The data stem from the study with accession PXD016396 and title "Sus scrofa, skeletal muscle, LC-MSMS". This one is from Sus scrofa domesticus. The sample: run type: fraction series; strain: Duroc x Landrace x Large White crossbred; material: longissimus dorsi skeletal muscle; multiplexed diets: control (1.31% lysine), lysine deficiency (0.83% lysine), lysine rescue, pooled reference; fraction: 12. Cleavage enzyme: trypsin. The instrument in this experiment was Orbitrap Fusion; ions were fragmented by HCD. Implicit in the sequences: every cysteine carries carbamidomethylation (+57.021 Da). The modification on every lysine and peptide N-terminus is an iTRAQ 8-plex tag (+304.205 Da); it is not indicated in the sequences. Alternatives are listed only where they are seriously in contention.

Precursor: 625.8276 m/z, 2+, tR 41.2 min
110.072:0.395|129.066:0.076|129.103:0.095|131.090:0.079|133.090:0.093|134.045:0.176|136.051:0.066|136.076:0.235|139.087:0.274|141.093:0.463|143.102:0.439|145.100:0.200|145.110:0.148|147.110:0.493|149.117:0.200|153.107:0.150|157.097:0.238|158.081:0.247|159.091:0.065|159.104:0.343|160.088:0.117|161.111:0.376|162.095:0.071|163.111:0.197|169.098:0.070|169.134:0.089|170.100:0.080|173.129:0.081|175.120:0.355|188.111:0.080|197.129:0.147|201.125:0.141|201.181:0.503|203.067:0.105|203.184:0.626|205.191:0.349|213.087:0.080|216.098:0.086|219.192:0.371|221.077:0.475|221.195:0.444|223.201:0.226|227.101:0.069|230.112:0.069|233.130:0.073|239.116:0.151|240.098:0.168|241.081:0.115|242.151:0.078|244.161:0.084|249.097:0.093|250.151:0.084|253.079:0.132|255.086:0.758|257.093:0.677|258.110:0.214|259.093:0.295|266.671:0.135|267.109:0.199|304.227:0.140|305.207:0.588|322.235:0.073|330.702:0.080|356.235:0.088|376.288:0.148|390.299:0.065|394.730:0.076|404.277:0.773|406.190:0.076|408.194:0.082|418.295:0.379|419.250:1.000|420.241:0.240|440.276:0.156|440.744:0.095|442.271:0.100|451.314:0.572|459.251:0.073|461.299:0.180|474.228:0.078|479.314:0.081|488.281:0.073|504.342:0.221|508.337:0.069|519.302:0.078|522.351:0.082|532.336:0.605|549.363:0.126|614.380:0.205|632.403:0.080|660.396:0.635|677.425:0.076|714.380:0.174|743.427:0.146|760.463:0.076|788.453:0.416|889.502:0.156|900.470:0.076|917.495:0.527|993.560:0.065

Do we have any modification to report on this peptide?
No modifications to list.

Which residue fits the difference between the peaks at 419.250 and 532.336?
Gap: 113.086 | Match: leucine or isoleucine (L/I) | Residue mass: 113.084

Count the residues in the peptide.
8 residues in total.

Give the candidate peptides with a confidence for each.
NLQQEISD
Conf.: 0.99

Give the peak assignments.
419.25: b1+, 660.40: b3+, 532.34: b2+, 917.50: b5+, 221.08: y2+, 788.45: b4+, 504.34: a2+, 134.05: y1+, 889.50: a5+, 203.07: y2-H2O+, 632.40: a3+, 900.47: b5-NH3+, 760.46: a4+

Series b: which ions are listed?
b1, b2, b3, b4 and b5.

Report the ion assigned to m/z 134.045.
Peak at m/z 134.045, assigned y1+: the last residue (D), charge 1+.

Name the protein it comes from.
Myosin-2 (MYH2, Q9TV63), residues 1508 to 1515 (other genes whose proteins hold it: 12).

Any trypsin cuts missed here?
None.